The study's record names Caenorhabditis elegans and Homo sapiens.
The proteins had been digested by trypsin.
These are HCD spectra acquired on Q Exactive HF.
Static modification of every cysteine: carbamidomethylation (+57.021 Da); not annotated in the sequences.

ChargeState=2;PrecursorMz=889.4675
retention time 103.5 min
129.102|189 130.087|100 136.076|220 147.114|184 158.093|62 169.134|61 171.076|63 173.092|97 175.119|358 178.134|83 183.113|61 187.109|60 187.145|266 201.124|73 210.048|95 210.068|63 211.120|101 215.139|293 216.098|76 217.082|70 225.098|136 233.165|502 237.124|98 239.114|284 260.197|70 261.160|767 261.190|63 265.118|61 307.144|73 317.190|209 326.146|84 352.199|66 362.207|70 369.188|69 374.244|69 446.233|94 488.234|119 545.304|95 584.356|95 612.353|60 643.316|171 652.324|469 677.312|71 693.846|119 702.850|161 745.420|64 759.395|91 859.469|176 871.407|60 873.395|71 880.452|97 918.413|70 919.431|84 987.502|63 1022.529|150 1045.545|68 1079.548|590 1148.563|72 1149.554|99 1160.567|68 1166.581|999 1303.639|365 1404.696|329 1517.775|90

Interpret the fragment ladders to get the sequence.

At charge 2+, a precursor m/z of 889.4675 gives a neutral mass of 1776.920 Da.

Series: y; read from: C-terminus; start: water plus a proton (19.018):
y1 175.119: +156.101 = R
y3 317.190: +142.071 = maybe A + A
y4 446.233: +129.043 = E
y5 545.304: +99.071 = V
y7 745.420: +200.116 = a gap that fits L/I + S, or T + V (order open)
y8 859.469: +114.049 = N
y9 1022.529: +163.060 = Y
y10 1079.548: +57.019 = G
y11 1166.581: +87.033 = S
y12 1303.639: +137.058 = H
y13 1404.696: +101.057 = T
y14 1517.775: +113.079 = L/I
How far from the last y ion to MH+? 260.15 = a gap that fits F + L/I (order open)

b ions, from the N-terminus, starting at a proton (1.007):
b2 261.160: +260.153 = a gap that fits F + L/I (order open)
b3 374.244: +113.084 = L/I
b5 612.353: +238.109 = a gap that fits H + T (order open)

Sequence with mass gaps: [260.153]LTHSGYN[200.116]VE[142.071]R. L is written for L/I.

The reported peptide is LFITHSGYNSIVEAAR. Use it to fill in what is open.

LF accounts for the 260.153 gap (calc. 260.152).
SI accounts for the 200.116 gap (calc. 200.116).
AA accounts for the 142.071 gap (calc. 142.074).
Calculated mass 1776.916 Da; observed 1776.920 Da.

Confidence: very strong
Annotated peaks:
- y1, 175.119
- y3, 317.190
- y4, 446.233
- y5, 545.304
- y7, 745.420
- y8, 859.469
- y9, 1022.529
- y10, 1079.548
- y11, 1166.581
- y12, 1303.639
- y12++, 652.324
- y13, 1404.696
- y13++, 702.850
- y14, 1517.775
- y14++, 759.395
- b2, 261.160
- b3, 374.244
- b5, 612.353
- y1-NH3, 158.093
- y11-H2O, 1148.563
- y11-NH3, 1149.554
- y12-H2O++, 643.316
- y13-H2O++, 693.846
- a2, 233.165
- a5, 584.356
- SI-H2O internal, 183.113
- IT-CO internal, 187.145
- SI internal, 201.124
- TH-CO internal, 211.120
- IT internal, 215.139
- HS internal, 225.098
- TH internal, 239.114
- THS internal, 326.146
- ITH internal, 352.199
- FIT internal, 362.207
- imm Y, 136.076